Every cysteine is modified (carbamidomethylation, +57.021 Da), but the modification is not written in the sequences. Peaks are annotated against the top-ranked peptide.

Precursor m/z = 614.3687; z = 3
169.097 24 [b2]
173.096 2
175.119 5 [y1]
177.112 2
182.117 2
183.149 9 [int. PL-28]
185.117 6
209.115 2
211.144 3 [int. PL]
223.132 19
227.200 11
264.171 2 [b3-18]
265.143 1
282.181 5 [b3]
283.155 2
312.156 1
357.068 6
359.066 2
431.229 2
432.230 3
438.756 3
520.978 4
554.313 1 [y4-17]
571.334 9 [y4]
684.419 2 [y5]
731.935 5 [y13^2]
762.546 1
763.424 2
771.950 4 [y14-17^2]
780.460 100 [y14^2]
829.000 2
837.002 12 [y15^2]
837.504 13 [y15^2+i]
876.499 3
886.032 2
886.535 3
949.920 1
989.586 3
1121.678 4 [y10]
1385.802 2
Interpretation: APLPGQRPGGLLLPWLR
Certainty: 0.90
Alternatives: none
Modifications: none; Molecular formula: C87H141N25O19; Calculated monoisotopic mass: 1840.0836 Da; Precursor mass error: +0.4 ppm; Backbone bonds with an ion: 7 of 16; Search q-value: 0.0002; From protein: AT11423p (Dmel\CG14834, Q9VS52); Order not shown by the fragments: A1-P2, G5-R7, P8-L12, P14-L16

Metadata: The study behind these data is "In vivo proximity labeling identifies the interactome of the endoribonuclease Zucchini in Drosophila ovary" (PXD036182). Species sampled: Drosophila melanogaster. Experimental condition: material: ovary; extract: streptavidin-enriched biotinylated peptides. Protease used: trypsin. Data were collected with HCD fragmentation on Orbitrap Eclipse.